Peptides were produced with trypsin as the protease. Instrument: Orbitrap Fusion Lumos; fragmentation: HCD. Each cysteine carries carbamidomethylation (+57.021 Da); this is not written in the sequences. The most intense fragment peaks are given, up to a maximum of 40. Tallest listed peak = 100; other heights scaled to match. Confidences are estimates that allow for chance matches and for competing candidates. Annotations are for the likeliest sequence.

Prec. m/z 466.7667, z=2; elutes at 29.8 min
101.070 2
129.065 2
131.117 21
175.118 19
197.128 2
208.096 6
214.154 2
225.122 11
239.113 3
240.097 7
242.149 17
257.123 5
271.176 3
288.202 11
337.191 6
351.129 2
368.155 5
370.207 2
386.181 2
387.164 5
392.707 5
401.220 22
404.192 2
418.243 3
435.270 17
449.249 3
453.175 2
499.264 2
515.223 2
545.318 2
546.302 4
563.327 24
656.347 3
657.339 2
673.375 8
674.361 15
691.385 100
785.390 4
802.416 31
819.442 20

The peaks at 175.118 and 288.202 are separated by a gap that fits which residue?
The gap amounts to 113.084; the matching residue is leucine or isoleucine (L/I) at residue mass 113.084.

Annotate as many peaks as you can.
{"y5": 691.385, "y6-NH3": 802.416, "y4": 563.327, "y6": 819.442, "y1": 175.118, "y3": 435.270, "b2": 242.149, "y5-NH3": 674.361, "b2-NH3": 225.122, "y2": 288.202, "internal QQ": 257.123, "y4-NH3": 546.302, "y3-NH3": 418.243, "y2-NH3": 271.176, "y4-H2O": 545.318, "internal QQF": 404.192, "a2": 214.154, "imm(Q)": 101.070, "b3": 370.207}

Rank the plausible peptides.
LQQQFIR
Estimated probability: 99%
Not ruled out: nothing close